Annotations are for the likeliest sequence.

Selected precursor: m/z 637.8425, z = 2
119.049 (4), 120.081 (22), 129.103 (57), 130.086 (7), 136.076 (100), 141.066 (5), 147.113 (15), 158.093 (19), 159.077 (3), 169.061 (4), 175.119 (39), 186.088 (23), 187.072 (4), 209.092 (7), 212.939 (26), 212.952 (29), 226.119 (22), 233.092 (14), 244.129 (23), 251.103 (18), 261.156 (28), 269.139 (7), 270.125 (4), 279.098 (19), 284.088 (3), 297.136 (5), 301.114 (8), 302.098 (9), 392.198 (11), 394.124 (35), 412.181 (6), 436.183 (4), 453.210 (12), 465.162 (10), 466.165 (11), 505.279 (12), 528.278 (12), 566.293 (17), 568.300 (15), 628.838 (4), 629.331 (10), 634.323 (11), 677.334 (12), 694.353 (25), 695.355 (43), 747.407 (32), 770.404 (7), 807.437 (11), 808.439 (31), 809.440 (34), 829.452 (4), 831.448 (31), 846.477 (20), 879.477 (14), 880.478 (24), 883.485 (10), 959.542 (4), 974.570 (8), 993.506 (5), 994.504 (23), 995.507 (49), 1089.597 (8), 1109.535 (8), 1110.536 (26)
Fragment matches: 129.10 y1-H2O; 130.09 y1-NH3; 147.11 y1; 158.09 a2; 169.06 b2-NH3; 186.09 b2; 244.13 y2-NH3; 261.16 y2; 284.09 b3-NH3; 301.11 b3; 392.20 y3; 412.18 b4-NH3; 505.28 y4; 528.28 b5; 628.84 parent-H2O^2; 629.33 parent-NH3^2; 634.32 y5; 747.41 y6; 770.40 b7; 829.45 y7-NH3; 846.48 y7; 883.49 b8; 974.57 y8; 1089.60 y9
Candidates: {"NADKVLELMNK": "99%"}
Molecular formula: C54H95N15O18S | Calculated mass: 1273.6700 Da | Cleavages seen: 9 of 10 | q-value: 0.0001 | Precursor neutral mass: 1273.670 Da
Probable co-eluting peptide: YDDAIQLYDR, 2+, precursor 636.30. Ions: 175.12 y1; 279.10 b2; 394.12 b3; 453.21 y3; 465.16 b4; 566.29 y4; 694.35 y5; 807.44 y6; 993.51 y8

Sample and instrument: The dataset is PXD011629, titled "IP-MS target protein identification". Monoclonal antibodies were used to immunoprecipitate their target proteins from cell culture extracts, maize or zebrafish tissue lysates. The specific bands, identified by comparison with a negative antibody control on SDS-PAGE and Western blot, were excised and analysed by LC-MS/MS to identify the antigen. Digestion of the proteins employed trypsin. Spectra were acquired by HCD fragmentation.